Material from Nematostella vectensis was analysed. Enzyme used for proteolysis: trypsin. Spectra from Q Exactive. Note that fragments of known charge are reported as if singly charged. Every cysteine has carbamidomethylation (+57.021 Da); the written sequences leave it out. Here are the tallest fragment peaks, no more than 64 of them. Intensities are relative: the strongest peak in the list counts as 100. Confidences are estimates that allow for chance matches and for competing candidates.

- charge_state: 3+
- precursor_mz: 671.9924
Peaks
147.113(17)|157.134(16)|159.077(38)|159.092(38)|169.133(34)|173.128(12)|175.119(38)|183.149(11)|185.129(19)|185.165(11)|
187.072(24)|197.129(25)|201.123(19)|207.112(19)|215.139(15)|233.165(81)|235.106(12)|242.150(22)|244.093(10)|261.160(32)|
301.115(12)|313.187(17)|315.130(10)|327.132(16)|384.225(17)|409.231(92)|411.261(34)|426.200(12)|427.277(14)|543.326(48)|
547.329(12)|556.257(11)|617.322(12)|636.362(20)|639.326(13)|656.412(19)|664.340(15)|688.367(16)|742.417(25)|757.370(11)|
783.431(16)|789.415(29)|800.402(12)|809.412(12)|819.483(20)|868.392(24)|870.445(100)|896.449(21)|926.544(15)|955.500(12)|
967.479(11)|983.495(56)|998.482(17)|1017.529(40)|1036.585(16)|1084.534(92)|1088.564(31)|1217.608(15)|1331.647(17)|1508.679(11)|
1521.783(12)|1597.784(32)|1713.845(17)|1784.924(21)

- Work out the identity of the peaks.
  175.12  y1 +R
409.23  y3 +PH
636.36  y5 +NI
783.43  y6 +F
1017.53  y8 +FS
1088.56  y9 +A
1217.61  y10 +E
1331.65  y11 +N
1713.85  y14 +PVW
187.07  b2 +DA
301.12  b3 +N
159.08  a2
315.13  int(NEA)
159.09  imm(W)

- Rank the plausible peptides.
  DANPVWNEAFSFNIPHR 0.99

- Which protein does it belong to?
  C2 domain-containing protein (NEMVEDRAFT_v1g177691, A7RGR5), residues 171 to 187.